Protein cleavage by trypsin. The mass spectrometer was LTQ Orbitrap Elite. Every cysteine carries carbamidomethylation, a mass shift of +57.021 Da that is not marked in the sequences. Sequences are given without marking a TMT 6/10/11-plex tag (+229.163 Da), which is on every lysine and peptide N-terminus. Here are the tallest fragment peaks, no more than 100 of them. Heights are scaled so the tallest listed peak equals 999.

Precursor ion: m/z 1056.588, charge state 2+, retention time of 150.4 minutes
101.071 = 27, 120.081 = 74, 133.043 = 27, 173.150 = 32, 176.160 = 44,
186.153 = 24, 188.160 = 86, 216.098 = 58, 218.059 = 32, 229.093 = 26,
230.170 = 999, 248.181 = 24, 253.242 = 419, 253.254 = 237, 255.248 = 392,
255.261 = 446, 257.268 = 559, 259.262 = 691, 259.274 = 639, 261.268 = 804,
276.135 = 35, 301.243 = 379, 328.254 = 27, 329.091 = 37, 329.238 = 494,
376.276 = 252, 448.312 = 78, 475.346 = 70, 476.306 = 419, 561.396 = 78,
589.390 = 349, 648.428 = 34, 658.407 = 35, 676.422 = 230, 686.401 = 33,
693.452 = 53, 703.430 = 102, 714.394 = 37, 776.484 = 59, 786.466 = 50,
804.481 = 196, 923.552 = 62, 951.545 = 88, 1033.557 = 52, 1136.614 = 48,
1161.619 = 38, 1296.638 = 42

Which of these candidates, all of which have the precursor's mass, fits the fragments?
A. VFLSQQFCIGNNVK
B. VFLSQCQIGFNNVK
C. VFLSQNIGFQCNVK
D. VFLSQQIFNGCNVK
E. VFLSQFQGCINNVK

E: VFLSQFQGCINNVK.

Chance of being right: 99%
Interpreted peaks:
mz,ion
101.071,imm Q
120.081,imm F
133.043,imm C(cam)
230.170,tag ion
301.243,a1+
329.238,b1+
376.276,y1+
448.312,a2+
475.346,y2+
476.306,b2+
561.396,a3+
589.390,b3+
648.428,a4+
658.407,b4-H2O+
676.422,b4+
686.401,y4-NH3+
703.430,y4+
776.484,a5+
786.466,b5-H2O+
804.481,b5+
923.552,a6+
951.545,b6+
1033.557,y7+
1136.614,b8+
1161.619,y8+